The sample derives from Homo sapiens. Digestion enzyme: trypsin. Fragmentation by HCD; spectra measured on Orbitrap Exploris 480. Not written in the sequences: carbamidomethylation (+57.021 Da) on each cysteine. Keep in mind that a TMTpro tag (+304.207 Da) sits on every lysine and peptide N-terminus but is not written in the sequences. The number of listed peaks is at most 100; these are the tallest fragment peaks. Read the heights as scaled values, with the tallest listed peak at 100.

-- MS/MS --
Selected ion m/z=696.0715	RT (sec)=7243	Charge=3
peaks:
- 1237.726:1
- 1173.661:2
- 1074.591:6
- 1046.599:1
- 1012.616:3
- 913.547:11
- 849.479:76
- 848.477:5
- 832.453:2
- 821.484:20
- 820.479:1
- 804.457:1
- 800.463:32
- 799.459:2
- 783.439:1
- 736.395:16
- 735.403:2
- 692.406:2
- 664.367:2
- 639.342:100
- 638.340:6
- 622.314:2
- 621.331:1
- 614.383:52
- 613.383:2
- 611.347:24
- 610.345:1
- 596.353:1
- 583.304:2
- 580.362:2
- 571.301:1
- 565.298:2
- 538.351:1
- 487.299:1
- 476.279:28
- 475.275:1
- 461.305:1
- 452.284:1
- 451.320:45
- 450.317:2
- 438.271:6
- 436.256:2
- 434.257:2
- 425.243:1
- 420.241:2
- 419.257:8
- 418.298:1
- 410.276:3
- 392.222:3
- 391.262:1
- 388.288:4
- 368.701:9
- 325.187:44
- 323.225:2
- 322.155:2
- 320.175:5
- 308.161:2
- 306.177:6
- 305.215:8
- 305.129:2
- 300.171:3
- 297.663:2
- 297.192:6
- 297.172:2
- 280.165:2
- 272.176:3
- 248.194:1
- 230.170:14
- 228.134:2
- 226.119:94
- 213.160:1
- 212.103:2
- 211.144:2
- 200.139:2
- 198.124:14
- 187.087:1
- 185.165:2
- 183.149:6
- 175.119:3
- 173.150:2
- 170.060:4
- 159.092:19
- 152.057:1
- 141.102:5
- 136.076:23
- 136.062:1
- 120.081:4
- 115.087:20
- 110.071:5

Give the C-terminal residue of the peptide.
Lysine, symbol K.

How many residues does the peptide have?
Residue count: 12.

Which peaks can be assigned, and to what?
451.320: y1
614.383: y2
800.463: y3
913.547: y4
1012.616: y5
1237.726: y7
419.257: b1
476.279: b2
639.342: b3
736.395: b4
849.479: b5
1074.591: b7
1173.661: b8
783.439: y3-NH3
392.222: y3-NH3^2
621.331: b3-H2O
622.314: b3-NH3
832.453: b5-NH3
391.262: a1
611.347: a3
821.484: a5
1046.599: a7
183.149: int PI-CO
185.165: int VI-CO
198.124: int PQ-CO
200.139: int QV-CO
211.144: int PI
213.160: int VI
226.119: int PQ
228.134: int QV
272.176: int IW-CO
300.171: int IW
325.187: int PQV
436.256: int PIPQ
438.271: int IPQV
136.076: Imm-Y
159.092: Imm-W
305.215: tag ion

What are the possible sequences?
NGYPIPQVIWYK 0.99

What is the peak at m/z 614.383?
The annotation at m/z 614.383 is y2, which stands for the last 2 residues (YK), charge 1+.

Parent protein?
Cell surface glycoprotein MUC18 (MCAM, P43121), residues 165 to 176.